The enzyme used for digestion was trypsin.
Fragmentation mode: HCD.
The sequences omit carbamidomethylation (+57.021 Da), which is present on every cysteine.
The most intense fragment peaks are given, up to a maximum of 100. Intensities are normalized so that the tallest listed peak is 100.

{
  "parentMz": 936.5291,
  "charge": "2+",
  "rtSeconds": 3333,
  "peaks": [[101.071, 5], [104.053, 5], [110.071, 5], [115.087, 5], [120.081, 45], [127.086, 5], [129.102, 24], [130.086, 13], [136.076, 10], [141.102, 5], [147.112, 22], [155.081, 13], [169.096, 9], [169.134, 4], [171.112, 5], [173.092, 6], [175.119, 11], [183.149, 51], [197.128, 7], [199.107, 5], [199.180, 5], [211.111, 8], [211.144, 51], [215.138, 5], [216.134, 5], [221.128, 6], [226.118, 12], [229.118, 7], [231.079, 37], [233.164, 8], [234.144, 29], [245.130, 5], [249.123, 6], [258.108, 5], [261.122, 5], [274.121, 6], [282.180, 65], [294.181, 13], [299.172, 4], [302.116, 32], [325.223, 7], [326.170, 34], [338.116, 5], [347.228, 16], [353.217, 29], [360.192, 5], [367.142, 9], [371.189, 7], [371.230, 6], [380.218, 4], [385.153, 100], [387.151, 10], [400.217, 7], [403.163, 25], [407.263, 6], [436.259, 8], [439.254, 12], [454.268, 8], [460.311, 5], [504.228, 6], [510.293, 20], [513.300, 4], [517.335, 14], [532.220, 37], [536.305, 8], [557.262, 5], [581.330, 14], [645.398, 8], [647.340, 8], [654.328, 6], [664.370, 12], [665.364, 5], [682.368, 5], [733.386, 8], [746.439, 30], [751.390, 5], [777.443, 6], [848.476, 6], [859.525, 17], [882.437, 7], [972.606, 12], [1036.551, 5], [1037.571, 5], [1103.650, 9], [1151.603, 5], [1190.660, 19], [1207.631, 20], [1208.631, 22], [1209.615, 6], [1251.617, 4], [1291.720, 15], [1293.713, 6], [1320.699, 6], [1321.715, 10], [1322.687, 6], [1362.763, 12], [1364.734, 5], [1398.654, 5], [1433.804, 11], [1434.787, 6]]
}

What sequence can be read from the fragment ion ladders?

Precursor at m/z 936.5291 and 2+, hence neutral mass 1871.044 Da.

The y ladder begins at 19.018 (water plus a proton) and is read from the C-terminus:
y1 147.112: +128.094 = K
y2 234.144: +87.032 = S
y3 347.228: +113.084 = L/I
y4 460.311: +113.083 = L/I
y5 517.335: +57.024 = G
y6 645.398: +128.063 = Q
y7 746.439: +101.041 = T
y8 859.525: +113.086 = L/I
y9 972.606: +113.081 = L/I
y10 1103.650: +131.044 = M
y12 1291.720: +188.070 = a gap, perhaps G + M, or S + T
y13 1362.763: +71.043 = A
y14 1433.804: +71.041 = A
From the last y ion to the whole peptide (MH+): 438.25 = residues left unassigned

b series read N-terminus first; origin at a proton (1.007):
b2 229.118: +228.111 = a gap, perhaps D + L/I, or E + V, or M + P
b3 326.170: +97.052 = P
b4 439.254: +113.084 = L/I
b5 510.293: +71.039 = A
b6 581.330: +71.037 = A
b7 682.368: +101.038 = T

Between the cleavages of b 682.368 and y 1103.650, by the precursor mass: 87.04 = S

Together the steps give {228.111}PLAATSMLLTQGLLSK, with each open stretch written as its mass. Any L could be I.

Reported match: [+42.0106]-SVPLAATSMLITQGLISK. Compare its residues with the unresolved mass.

228.111 = [+42.0106]-SV (calculated 228.111)
Calculated mass 1871.044 Da; observed 1871.044 Da.

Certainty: firm
Annotated peaks:
imm(Q): 101.071
imm(M): 104.053
y1-H2O+: 129.102
y1-NH3+: 130.086
y1+: 147.112
b2-H2O+: 211.111
y2-H2O+: 216.134
b2+: 229.118
y2+: 234.144
internal PLA: 282.180
internal QGL: 299.172
b3+: 326.170
y3+: 347.228
internal PLAA: 353.217
internal GLIS: 371.230
internal ITQG: 400.217
b4+: 439.254
internal PLAAT: 454.268
y4+: 460.311
b5+: 510.293
y5+: 517.335
b6+: 581.330
y6+: 645.398
b7-H2O+: 664.370
b7+: 682.368
y7+: 746.439
b8-H2O+: 751.390
y8+: 859.525
b9-H2O+: 882.437
y9+: 972.606
y10+: 1103.650
y12+: 1291.720
y13+: 1362.763
y14+: 1433.804